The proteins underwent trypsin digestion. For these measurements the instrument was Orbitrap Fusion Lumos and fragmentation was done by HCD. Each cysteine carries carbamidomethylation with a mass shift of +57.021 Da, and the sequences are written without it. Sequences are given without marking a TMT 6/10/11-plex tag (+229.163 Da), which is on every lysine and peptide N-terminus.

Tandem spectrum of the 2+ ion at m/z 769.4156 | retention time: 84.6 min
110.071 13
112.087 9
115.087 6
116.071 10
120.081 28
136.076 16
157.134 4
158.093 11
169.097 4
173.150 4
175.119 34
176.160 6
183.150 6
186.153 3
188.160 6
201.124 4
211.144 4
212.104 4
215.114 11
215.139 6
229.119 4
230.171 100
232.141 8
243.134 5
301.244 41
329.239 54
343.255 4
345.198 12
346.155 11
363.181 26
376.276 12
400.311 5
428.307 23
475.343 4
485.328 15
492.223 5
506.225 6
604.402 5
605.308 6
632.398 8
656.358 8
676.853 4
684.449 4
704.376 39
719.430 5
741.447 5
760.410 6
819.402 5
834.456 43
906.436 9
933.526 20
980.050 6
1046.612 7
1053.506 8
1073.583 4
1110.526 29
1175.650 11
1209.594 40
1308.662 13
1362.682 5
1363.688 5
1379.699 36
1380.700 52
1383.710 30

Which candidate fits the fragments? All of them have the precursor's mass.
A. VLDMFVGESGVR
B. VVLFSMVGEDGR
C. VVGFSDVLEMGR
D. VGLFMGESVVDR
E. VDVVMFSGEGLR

Chosen: C (VVGFSDVLEMGR). Match counts for b and y ions: 5 for A, 8 for B, 20 for C, 7 for D and 5 for E.

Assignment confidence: high
Annotated peaks:
- 175.119: y1
- 232.141: y2
- 363.181: y3
- 492.223: y4
- 605.308: y5
- 704.376: y6
- 819.402: y7
- 906.436: y8
- 1053.506: y9
- 1110.526: y10
- 1209.594: y11
- 329.239: b1
- 428.307: b2
- 485.328: b3
- 632.398: b4
- 719.430: b5
- 834.456: b6
- 933.526: b7
- 1046.612: b8
- 1175.650: b9
- 158.093: y1-NH3
- 215.114: y2-NH3
- 346.155: y3-NH3
- 301.244: a1
- 400.311: a2
- 604.402: a4
- 760.410: precursor-H2O^2
- 215.139: internal LE-CO
- 243.134: internal LE
- 112.087: immonium R-NH3
- 120.081: immonium F
- 230.171: tag ion